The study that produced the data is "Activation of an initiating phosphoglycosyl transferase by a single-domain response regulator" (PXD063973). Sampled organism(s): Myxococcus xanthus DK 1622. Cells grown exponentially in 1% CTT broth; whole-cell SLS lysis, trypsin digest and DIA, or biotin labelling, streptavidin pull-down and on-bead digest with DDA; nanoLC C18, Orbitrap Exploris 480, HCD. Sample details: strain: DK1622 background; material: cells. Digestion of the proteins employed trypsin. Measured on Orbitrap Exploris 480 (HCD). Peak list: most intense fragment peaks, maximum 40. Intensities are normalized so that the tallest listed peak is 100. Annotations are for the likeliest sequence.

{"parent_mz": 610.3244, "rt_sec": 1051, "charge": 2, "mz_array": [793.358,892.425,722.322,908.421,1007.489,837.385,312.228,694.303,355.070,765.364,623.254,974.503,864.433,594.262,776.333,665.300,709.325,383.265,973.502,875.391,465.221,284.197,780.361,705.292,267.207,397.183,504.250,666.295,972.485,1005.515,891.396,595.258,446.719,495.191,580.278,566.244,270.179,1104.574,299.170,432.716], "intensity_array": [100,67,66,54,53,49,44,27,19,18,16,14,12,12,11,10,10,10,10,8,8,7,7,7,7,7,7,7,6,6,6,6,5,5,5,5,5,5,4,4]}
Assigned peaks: 284.197 internal-IVA, 299.170 internal-VAGA, 312.228 b3, 383.265 b4, 465.221 internal-NNHV, 495.191 internal-ENNH, 504.250 y10(2+), 580.278 y5, 709.325 y6, 780.361 y7, 837.385 y8, 891.396 y9-NH3, 908.421 y9, 1005.515 b10, 1007.489 y10, 1104.574 b11
Sequence: VIVAGAENNHVP [0.99]
Modified residues: none
Molecular formula: C53H86N16O17
Monoisotopic mass: 1218.6357 Da
Mass error: -1.2 ppm
Matched intensity: 38%
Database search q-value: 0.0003
Taxon: Myxococcus xanthus
Specificity: one end was not made by the enzyme